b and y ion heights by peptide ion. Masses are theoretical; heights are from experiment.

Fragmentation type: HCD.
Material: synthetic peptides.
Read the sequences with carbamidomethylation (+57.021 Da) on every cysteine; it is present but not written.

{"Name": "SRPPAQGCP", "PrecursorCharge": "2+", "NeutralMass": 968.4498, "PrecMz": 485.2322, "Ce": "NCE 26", "Mz": [116.071, 244.140, 427.701, 637.342, 694.363, 726.324, 854.394], "intensity": [879, 332, 704, 250, 362, 367, 1000], "assignment": ["y1", "b2", "b8²⁺", "b6", "b7", "y7", "b8"]}

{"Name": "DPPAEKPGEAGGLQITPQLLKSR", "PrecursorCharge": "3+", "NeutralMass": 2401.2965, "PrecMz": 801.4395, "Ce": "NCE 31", "Mz": [175.119, 213.087, 262.151, 310.140, 372.740, 381.177, 390.246, 421.266, 471.790, 496.738, 503.330, 510.219, 528.332, 553.759, 592.362, 610.301, 616.414, 638.314, 648.904, 674.331, 677.414, 705.925, 730.873, 735.367, 741.444, 744.473, 781.396, 834.476, 841.525, 883.002, 921.431, 942.573, 947.049, 992.468, 1011.571, 1047.089, 1049.490, 1055.657, 1095.616, 1106.511, 1183.716, 1219.595, 1347.654, 1410.843, 1460.738, 1561.786, 1764.997], "intensity": [50, 244, 79, 93, 11, 86, 94, 417, 199, 18, 83, 122, 42, 58, 80, 66, 80, 40, 25, 152, 17, 25, 46, 7, 19, 49, 36, 13, 1000, 232, 19, 475, 66, 29, 30, 36, 9, 273, 214, 52, 120, 65, 35, 15, 15, 13, 22], "assignment": ["y1", "b2", "y2", "b3", "y6²⁺", "b4", "y3", "y7²⁺", "y8²⁺", "b10²⁺", "y4", "b5", "y9²⁺", "b12²⁺", "y10²⁺", "b13²⁺", "y5", "b6", "y11²⁺", "b14²⁺", "y12²⁺", "y13²⁺", "b15²⁺", "b7", "y14²⁺", "y6", "b16²⁺", "y16²⁺", "y7", "y17²⁺", "b9", "y8", "y18²⁺", "b10", "y19²⁺", "y20²⁺", "b11", "y9", "y21²⁺", "b12", "y10", "b13", "b14", "y13", "b15", "b16", "y17"]}

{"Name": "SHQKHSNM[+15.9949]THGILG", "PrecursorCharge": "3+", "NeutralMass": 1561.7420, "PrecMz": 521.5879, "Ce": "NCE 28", "Mz": [189.123, 225.098, 309.659, 353.157, 481.252, 534.238, 541.756, 602.767, 605.803, 631.278, 669.833, 687.820, 738.362, 945.446], "intensity": [484, 363, 30, 47, 46, 40, 19, 99, 22, 1000, 118, 861, 31, 21], "assignment": ["y2", "b2", "b5²⁺", "b3", "b4", "b9²⁺", "y10²⁺", "b10²⁺", "y11²⁺", "b11²⁺", "y12²⁺", "b12²⁺", "y13²⁺", "y9"]}

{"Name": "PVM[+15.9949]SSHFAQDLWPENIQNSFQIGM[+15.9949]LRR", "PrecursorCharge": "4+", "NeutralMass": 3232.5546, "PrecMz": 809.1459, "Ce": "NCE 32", "Mz": [175.119, 197.128, 328.147, 344.164, 401.681, 437.200, 501.229, 558.743, 562.306, 606.981, 615.285, 619.327, 648.361, 655.287, 669.007, 683.356, 708.324, 739.898, 796.920, 802.355, 861.441, 873.392, 909.968, 1003.007, 1116.478, 1117.063, 1229.562, 1415.641], "intensity": [186, 167, 73, 62, 59, 94, 84, 988, 29, 236, 96, 48, 32, 93, 30, 97, 38, 47, 192, 80, 121, 76, 1000, 104, 117, 59, 203, 56], "assignment": ["y1", "b2", "b6²⁺", "b3", "b7²⁺", "b8²⁺", "b9²⁺", "b10²⁺", "y9²⁺", "y15³⁺", "b11²⁺", "y10²⁺", "y5", "b6", "y16³⁺", "y11²⁺", "b12²⁺", "y12²⁺", "y13²⁺", "b7", "y14²⁺", "b8", "y15²⁺", "y16²⁺", "b10", "y18²⁺", "b11", "b12"]}